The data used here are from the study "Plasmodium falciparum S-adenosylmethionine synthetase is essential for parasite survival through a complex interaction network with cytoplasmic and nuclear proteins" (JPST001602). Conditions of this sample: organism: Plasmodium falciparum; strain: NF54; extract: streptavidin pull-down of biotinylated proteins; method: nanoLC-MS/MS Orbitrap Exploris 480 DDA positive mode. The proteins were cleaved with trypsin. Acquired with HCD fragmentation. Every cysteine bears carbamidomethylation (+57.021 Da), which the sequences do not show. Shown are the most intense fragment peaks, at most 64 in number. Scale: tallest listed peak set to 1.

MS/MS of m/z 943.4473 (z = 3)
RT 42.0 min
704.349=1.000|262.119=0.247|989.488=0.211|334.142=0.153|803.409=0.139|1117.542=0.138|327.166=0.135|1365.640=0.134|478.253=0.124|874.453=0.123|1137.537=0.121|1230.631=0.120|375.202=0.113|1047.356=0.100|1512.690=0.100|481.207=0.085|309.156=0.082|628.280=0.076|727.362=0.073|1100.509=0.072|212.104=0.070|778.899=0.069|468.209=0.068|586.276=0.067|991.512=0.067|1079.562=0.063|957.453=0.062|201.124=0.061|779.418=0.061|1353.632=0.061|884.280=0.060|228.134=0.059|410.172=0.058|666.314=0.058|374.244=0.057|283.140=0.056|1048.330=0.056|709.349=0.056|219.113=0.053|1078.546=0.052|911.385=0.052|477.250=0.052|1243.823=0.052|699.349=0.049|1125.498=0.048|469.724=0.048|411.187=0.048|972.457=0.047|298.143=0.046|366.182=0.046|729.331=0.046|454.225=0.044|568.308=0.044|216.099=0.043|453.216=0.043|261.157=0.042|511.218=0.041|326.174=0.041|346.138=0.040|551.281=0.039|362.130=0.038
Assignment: AFDFFTDLADEPTQLQDAVPETTEK
Confidence: 99%
Monoisotopic mass: 2827.3076 Da | Matched intensity: 55% | Cleavages seen: 14 of 24 | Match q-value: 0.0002 | Measured neutral mass: 2827.320 Da | Order not fixed by the main ion series: A1-F2, D7-L8, A9-E11, P12-Q14, P20-E21, T22-K25
Fragment annotation: b2 219.113 | int. PTQ-H2O 309.156 | int. VPE 326.174 | int. PTQ 327.166 | b3 334.142 | int. FDF 410.172 | a4 453.216 | y4 478.253 | b4 481.207 | int. DFFT 511.218 | int. PTQLQ 568.308 | b5 628.280 | y6 704.349 | b6 729.331 | y14++ 778.899 | y7 803.409 | y8 874.453 | b8 957.453 | y9-NH3 972.457 | y9 989.488 | y10-NH3 1100.509 | y10 1117.542 | b10-H2O 1125.498 | y11 1230.631